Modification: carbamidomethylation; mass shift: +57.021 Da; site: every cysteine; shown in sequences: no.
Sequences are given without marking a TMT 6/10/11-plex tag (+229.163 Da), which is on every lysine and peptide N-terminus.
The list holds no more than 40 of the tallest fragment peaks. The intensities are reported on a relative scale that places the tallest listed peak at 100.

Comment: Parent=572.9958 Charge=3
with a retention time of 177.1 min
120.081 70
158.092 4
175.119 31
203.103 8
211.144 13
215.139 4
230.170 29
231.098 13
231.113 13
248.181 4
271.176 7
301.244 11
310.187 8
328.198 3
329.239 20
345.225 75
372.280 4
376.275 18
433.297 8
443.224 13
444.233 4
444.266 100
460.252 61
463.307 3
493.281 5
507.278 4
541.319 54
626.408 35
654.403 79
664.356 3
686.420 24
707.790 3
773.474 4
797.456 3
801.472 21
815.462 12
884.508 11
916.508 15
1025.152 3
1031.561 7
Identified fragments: y1 175.119, y3 345.225, y4 460.252, y6 686.420, y7 815.462, y8 916.508, b1 329.239, b2 444.266, b3 541.319, b4 654.403, b5 801.472, b7 1031.561, y1-NH3 158.092, y2-NH3 271.176, y3-NH3 328.198, y4-NH3 443.224, y7-H2O 797.456, b6-H2O 884.508, a1 301.244, a4 626.408, a5 773.474, int. TE-CO 203.103, int. PL 211.144, int. TE 231.098, immonium F 120.081, cleaved tag 230.170
Match: VDPLFTELLN(+0.98)GIR (99%)
Mods: deamidation on N10 | Formula: C76[13C]4H130N17[15N]O23 | Protein match: Stalled ribosome sensor GCN1 (GCN1, Q92616) | Species: Homo sapiens

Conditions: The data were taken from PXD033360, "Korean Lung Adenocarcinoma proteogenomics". The sample was prepared from Homo sapiens. Conditions of this sample: material: lung tissue; clinical group: never-smoker lung adenocarcinoma without EGFR or ALK alteration; extract: tryptic peptides, high-pH reversed-phase fraction, global proteome; fraction: 21. Enzyme: trypsin. Instrument used: Q Exactive. Fragmentation used: HCD.